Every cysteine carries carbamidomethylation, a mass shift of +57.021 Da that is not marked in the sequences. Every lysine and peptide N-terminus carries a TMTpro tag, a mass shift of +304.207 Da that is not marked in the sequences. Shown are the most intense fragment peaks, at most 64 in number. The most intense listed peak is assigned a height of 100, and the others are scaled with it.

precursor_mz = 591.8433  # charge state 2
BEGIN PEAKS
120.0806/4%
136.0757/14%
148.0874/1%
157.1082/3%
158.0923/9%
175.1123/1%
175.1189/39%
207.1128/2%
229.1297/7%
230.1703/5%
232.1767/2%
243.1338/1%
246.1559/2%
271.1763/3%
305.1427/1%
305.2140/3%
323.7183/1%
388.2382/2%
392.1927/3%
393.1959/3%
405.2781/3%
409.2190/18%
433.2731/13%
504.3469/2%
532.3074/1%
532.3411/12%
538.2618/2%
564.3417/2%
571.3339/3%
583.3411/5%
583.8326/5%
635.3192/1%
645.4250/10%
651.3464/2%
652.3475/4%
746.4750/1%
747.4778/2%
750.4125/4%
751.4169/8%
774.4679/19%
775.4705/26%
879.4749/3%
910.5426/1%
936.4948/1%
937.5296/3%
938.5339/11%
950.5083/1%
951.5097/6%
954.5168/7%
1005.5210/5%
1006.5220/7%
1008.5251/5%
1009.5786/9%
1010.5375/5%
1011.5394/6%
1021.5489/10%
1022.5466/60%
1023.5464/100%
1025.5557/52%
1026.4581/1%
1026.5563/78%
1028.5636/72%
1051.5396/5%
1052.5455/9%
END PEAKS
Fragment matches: 175.1189 [y1] | 774.4679 [b4] | 409.2190 [y3] | 136.0757 [Y immonium] | 433.2731 [b1] | 532.3411 [b2] | 645.4250 [b3] | 158.0923 [y1-NH3] | 229.1297 [y2-NH3] | 750.4125 [y6] | 305.2140 [cleaved tag] | 937.5296 [b5] | 392.1927 [y3-NH3] | 157.1082 [y1-H2O] | 405.2781 [a1] | 246.1559 [y2] | 538.2618 [y4] | 651.3464 [y5] | 504.3469 [a2] | 746.4750 [a4]
Peptide call: QVIEYAR (99%)
PTMs: only the fixed ones; Elemental formula: C47[13C]7H88N12[15N]2O15; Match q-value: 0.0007; From protein: 26S proteasome non-ATPase regulatory subunit 8 (Psmd8, Q9CX56); Neutral mass: 1181.672 Da

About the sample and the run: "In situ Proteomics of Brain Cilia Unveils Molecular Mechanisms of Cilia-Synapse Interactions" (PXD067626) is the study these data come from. Sample organism: Mus musculus. Sample details: extract: streptavidin-enriched biotinylated proteins; fraction: fraction 10. The protease here was trypsin. The experiment used HCD for fragmentation.